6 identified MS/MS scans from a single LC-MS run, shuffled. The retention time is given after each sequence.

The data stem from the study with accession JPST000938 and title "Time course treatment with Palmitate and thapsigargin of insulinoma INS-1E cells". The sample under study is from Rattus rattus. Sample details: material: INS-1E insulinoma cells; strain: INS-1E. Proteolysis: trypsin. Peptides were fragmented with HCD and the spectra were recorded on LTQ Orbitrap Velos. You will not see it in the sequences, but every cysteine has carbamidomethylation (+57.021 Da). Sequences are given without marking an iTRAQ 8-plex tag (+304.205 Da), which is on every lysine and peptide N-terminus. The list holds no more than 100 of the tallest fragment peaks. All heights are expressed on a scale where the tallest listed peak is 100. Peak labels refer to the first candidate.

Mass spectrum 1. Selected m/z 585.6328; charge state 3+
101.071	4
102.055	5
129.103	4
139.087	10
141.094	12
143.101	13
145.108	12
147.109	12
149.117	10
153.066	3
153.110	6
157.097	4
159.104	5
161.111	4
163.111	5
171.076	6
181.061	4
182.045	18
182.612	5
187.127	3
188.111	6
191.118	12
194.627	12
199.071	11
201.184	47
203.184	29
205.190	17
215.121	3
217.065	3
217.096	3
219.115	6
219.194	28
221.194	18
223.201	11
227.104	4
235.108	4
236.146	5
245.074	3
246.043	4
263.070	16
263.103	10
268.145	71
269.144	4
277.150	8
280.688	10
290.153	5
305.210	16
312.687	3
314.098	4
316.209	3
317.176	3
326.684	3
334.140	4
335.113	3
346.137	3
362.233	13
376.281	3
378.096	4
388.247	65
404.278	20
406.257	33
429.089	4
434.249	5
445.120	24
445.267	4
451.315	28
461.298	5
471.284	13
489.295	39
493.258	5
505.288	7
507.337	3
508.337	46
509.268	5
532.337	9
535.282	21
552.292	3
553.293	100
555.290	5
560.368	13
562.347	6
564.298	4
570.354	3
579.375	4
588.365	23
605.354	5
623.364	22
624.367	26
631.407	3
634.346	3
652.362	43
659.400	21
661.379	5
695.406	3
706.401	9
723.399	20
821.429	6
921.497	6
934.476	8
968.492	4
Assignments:
- tag ion, 305.21
- AFD internal, 334.14
- DM(ox)D internal, 378.10
- b1, 406.26
- y1, 451.32
- b2-CH4SO, 489.30
- y2, 508.34
- b2-H2O, 535.28
- b2, 553.29
- prec-CH4SO^3, 564.30
- b3-CH4SO, 588.37
- y3-H2O, 605.35
- y3, 623.36
- a3, 624.37
- b3-H2O, 634.35
- b3, 652.36
- b4-CH4SO, 659.40
- a4, 695.41
- y4-CH4SO, 706.40
- b4, 723.40
- y5-CH4SO, 821.43
- b6-CH4SO, 921.50
- y6-CH4SO, 968.49
Top candidate: TM(ox)VAFDM(ox)DGK
Confidence: very high
Retention time: 43.0 min

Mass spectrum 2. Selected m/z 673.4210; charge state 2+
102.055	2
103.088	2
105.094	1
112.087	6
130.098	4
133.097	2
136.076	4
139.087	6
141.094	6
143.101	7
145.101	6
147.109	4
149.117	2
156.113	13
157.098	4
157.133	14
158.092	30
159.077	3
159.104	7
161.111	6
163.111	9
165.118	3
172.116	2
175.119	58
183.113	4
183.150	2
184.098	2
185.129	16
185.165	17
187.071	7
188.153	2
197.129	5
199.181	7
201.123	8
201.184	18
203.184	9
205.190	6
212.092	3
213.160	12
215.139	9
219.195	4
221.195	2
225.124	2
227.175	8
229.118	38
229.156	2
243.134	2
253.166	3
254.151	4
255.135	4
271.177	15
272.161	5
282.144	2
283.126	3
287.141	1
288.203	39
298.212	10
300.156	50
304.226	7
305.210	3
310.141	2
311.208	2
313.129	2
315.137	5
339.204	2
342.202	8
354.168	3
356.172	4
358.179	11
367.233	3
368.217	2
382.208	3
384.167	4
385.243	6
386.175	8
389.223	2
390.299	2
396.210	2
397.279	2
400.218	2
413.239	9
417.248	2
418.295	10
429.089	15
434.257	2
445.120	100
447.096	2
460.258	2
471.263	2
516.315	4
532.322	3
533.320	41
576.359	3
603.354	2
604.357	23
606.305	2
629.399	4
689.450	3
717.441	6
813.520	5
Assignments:
- immonium E, 102.06
- immonium R-NH3, 112.09
- y1-NH3, 158.09
- y1, 175.12
- y2-NH3, 271.18
- y2, 288.20
- AIL internal, 298.21
- DAI internal, 300.16
- tag ion, 305.21
- LVE internal, 342.20
- a1, 390.30
- AILV internal, 397.28
- y3-NH3, 400.22
- DAIL internal, 413.24
- y3, 417.25
- b1, 418.30
- y4, 516.32
- b2, 533.32
- a3, 576.36
- b3, 604.36
- y5, 629.40
- a4, 689.45
- b4, 717.44
- y7, 813.52
Top candidate: LDAILVELR
Confidence: very high
Retention time: 85.2 min

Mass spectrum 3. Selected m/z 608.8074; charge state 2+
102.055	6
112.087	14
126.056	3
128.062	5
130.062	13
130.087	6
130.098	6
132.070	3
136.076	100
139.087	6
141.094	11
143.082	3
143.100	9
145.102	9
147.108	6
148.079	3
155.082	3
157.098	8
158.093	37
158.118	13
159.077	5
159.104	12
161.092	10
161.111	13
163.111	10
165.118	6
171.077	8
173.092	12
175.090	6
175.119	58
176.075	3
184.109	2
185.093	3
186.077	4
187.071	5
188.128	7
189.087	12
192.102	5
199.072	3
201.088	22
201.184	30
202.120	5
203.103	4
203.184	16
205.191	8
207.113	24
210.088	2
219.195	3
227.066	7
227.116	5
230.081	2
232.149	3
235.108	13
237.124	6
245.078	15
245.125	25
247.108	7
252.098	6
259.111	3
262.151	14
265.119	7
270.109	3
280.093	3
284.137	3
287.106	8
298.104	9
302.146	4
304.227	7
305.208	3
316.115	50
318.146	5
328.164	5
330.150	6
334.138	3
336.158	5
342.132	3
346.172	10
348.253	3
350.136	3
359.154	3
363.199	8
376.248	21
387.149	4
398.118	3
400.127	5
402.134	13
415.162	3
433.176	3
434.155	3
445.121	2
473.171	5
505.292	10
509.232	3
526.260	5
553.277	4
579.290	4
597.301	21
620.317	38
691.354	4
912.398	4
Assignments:
- immonium E, 102.06
- immonium R-NH3, 112.09
- immonium Y, 136.08
- y1-NH3, 158.09
- y1, 175.12
- y2-NH3, 245.13
- y2, 262.15
- EDA-H2O internal, 298.10
- tag ion, 305.21
- EDA internal, 316.12
- AYT-H2O internal, 318.15
- AYT internal, 336.16
- y3-NH3, 346.17
- a1, 348.25
- DAY internal, 350.14
- y3, 363.20
- b1, 376.25
- b2, 505.29
- y4-NH3, 509.23
- y4, 526.26
- y5-H2O, 579.29
- y5, 597.30
- b3, 620.32
- b4, 691.35
Top candidate: AEDAYTSR
Confidence: very high
Retention time: 12.6 min

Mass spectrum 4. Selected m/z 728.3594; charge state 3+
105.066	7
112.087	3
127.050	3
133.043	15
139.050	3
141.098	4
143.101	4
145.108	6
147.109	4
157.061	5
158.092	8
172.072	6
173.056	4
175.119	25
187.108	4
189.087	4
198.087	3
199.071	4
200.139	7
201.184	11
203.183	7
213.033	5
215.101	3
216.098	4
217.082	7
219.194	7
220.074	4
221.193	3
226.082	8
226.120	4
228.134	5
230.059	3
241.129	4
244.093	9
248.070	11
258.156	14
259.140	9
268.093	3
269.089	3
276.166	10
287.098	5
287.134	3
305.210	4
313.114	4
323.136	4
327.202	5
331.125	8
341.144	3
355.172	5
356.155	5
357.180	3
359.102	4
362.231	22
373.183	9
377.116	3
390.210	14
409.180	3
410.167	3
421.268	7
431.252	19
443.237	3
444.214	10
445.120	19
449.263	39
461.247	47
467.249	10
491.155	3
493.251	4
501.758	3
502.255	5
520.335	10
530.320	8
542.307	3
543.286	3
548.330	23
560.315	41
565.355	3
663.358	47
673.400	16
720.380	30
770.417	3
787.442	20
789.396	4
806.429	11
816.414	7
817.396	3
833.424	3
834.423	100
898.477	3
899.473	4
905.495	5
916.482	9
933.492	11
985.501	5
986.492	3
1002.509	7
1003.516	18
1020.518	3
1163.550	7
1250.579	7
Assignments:
- immonium R-NH3, 112.09
- immonium C(cam), 133.04
- y1-NH3, 158.09
- GN internal, 172.07
- DG internal, 173.06
- y1, 175.12
- SV internal, 187.11
- SE-CO internal, 189.09
- NT-H2O internal, 198.09
- SE-H2O internal, 199.07
- NL-CO internal, 200.14
- VD internal, 215.10
- NT internal, 216.10
- SE internal, 217.08
- SC-CO internal, 220.07
- EN-H2O internal, 226.08
- NL internal, 228.13
- SC-H2O internal, 230.06
- EN internal, 244.09
- SC internal, 248.07
- y2-H2O, 258.16
- y2-NH3, 259.14
- y2, 276.17
- DGN internal, 287.10
- ANT internal, 287.13
- tag ion, 305.21
- SEN-H2O internal, 313.11
- NLV internal, 327.20
- SEN internal, 331.13
- ENL internal, 357.18
- CSE-H2O internal, 359.10
- b1, 362.23
- y3-NH3, 373.18
- CSE internal, 377.12
- y3, 390.21
- a2, 421.27
- b2-H2O, 431.25
- y4-H2O, 443.24
- y4-NH3, 444.21
- b2, 449.26
- y4, 461.25
- CSEN internal, 491.16
- y9-H2O^2, 493.25
- y9^2, 502.26
- a3, 520.34
- b3-H2O, 530.32
- y5-H2O, 542.31
- y5-NH3, 543.29
- b3, 548.33
- y5, 560.32
- b4, 663.36
- y6, 673.40
- b5, 720.38
- y7-NH3, 770.42
- y7, 787.44
- a6, 806.43
- b6-H2O, 816.41
- b6-NH3, 817.40
- b6, 834.42
- y8-H2O, 898.48
- a7, 905.50
- y8, 916.48
- b7, 933.49
- y9-H2O, 985.50
- y9-NH3, 986.49
- b8-H2O, 1002.51
- y9, 1003.52
- b8, 1020.52
- y10, 1163.55
- y11, 1250.58
Top candidate: GSVDGNVSCSENLVANTR
Confidence: very high
Retention time: 49.5 min

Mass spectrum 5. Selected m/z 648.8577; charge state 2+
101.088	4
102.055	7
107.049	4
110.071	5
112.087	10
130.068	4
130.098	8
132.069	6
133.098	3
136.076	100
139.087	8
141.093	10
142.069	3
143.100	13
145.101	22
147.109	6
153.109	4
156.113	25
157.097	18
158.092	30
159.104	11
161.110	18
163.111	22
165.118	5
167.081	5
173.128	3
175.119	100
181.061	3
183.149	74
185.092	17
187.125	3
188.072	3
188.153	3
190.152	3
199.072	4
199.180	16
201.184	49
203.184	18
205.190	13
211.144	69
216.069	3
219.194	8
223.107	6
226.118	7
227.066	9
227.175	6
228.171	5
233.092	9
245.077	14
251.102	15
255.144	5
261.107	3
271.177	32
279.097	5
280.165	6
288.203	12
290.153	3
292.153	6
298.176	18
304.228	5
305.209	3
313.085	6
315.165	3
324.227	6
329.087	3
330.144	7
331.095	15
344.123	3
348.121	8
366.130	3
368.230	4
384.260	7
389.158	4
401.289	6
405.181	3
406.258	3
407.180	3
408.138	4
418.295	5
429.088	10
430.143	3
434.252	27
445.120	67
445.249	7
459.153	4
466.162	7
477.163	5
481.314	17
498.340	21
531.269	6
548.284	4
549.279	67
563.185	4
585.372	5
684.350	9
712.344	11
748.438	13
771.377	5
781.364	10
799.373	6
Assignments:
- immonium E, 102.06
- immonium R-NH3, 112.09
- immonium Y, 136.08
- y1-NH3, 158.09
- y1, 175.12
- y2-NH3, 271.18
- SPL-H2O internal, 280.17
- y2, 288.20
- SPL internal, 298.18
- tag ion, 305.21
- PLI internal, 324.23
- DYS-H2O internal, 348.12
- DYS internal, 366.13
- y3-NH3, 384.26
- y3, 401.29
- a1, 406.26
- b1, 434.25
- y4-NH3, 481.31
- y4, 498.34
- b2-H2O, 531.27
- b2, 549.28
- y5, 585.37
- a3, 684.35
- b3, 712.34
- y6, 748.44
- a4, 771.38
- b4-H2O, 781.36
- b4, 799.37
Top candidate: EDYSPLIR
Confidence: very high
Retention time: 50.7 min

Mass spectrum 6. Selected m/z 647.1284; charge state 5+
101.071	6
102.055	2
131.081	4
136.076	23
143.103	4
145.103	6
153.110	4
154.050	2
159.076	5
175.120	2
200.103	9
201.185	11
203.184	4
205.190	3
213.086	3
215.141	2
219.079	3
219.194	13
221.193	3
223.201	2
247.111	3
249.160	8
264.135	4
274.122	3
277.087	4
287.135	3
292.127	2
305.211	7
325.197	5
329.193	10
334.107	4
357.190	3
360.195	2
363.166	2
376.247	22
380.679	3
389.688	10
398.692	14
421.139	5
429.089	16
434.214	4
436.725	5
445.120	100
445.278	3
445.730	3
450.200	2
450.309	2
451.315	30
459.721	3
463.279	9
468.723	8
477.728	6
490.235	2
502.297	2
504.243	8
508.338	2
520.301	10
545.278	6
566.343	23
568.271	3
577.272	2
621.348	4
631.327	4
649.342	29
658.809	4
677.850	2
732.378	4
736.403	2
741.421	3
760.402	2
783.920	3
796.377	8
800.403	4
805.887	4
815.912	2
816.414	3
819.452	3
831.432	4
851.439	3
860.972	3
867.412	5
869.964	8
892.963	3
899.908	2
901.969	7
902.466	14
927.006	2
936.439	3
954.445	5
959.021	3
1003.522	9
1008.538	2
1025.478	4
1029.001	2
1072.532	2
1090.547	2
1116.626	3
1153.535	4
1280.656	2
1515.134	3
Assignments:
- immonium Q, 101.07
- immonium E, 102.06
- immonium Y, 136.08
- SAQ internal, 287.14
- tag ion, 305.21
- y3-CH4SO^2, 325.20
- GEM(ox) internal, 334.11
- y3^2, 357.19
- AQY internal, 363.17
- b1, 376.25
- SGEM(ox) internal, 421.14
- SAQY internal, 450.20
- y1, 451.32
- b2, 463.28
- b3-H2O, 502.30
- b3, 520.30
- y2, 566.34
- a4, 621.35
- b4-H2O, 631.33
- b4, 649.34
- b5-CH4SO, 732.38
- y4-CH4SO, 736.40
- y11-CH4SO^2, 783.92
- b5, 796.38
- y4, 800.40
- y11^2, 815.91
- y11^2 isotope, 816.41
- y12^2, 851.44
- b6, 867.41
- y13-CH4SO^2, 869.96
- y13-H2O^2, 892.96
- y13^2, 901.97
- y13^2 isotope, 902.47
- b7-H2O, 936.44
- b7, 954.45
- b8, 1025.48
- b17^2, 1029.00
- b9, 1153.54
Top candidate: ASGEM(ox)ASAQYITAALRDLFDSM(ox)DK
Confidence: very high
Retention time: 87.5 min